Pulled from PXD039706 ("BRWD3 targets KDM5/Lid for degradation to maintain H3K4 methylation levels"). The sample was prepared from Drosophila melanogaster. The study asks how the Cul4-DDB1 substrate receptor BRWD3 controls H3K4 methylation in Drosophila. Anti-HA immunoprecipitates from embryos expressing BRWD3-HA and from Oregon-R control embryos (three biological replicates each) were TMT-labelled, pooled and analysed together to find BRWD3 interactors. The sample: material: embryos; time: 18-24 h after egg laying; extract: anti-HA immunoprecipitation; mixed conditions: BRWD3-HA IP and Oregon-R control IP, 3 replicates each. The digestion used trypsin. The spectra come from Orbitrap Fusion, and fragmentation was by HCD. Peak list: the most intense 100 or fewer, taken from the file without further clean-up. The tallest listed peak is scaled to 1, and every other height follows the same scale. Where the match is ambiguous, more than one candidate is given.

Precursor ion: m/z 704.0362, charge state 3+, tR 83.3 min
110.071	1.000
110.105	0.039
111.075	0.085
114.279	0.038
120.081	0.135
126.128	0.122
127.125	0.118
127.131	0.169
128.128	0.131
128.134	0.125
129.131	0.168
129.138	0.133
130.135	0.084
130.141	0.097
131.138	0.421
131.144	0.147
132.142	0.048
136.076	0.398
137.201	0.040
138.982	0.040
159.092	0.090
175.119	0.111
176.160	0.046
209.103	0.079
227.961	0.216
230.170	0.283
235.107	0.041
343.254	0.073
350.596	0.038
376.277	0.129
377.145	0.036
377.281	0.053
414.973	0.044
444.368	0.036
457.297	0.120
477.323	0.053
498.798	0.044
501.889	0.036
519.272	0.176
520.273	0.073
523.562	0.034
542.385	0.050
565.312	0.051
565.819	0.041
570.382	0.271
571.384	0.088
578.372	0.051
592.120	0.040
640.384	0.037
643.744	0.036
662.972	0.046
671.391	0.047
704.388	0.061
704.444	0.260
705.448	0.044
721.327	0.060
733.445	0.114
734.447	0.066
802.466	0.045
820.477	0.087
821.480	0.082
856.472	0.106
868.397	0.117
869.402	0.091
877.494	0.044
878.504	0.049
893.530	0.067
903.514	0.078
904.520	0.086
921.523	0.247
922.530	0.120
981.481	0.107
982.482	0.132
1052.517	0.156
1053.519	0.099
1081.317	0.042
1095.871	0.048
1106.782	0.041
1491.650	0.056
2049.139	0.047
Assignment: (+229.16)-LNLYSTHALFSDVMNR
Confidence: confident, 99%
Chemical formula: C91[13C]4H149N24[15N]O27S | Theoretical neutral mass: 2109.0880 Da | Precursor error: -0.6 ppm | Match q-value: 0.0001 | Precursor neutral mass: 2109.087 Da
Peak annotations: 110.071 imm(H), 111.075 imm(H) 13C, 120.081 imm(F), 126.128 reporter ion, 127.125 reporter ion, 127.131 reporter ion, 128.128 reporter ion, 128.134 reporter ion, 129.131 reporter ion, 129.138 reporter ion, 130.135 reporter ion, 130.141 reporter ion, 131.138 reporter ion, 131.144 reporter ion, 132.142 reporter ion 13C, 136.076 imm(Y), 175.119 y1, 209.103 int(HA), 230.170 intact tag, 235.107 int(FS), 343.254 b1, 457.297 b2, 519.272 y4, 520.273 y4 13C, 542.385 a3, 565.312 b8^2+, 565.819 b8^2+ 13C, 570.382 b3, 571.384 b3 13C, 705.448 a4, 721.327 y6, 733.445 b4, 734.447 b4 13C, 802.466 b5-H2O, 820.477 b5, 821.480 b5 13C, 868.397 y7, 869.402 y7 13C, 893.530 a6, 903.514 b6-H2O, 904.520 b6-H2O 13C, 921.523 b6, 922.530 b6 13C, 981.481 y8, 982.482 y8 13C, 1052.517 y9, 1053.519 y9 13C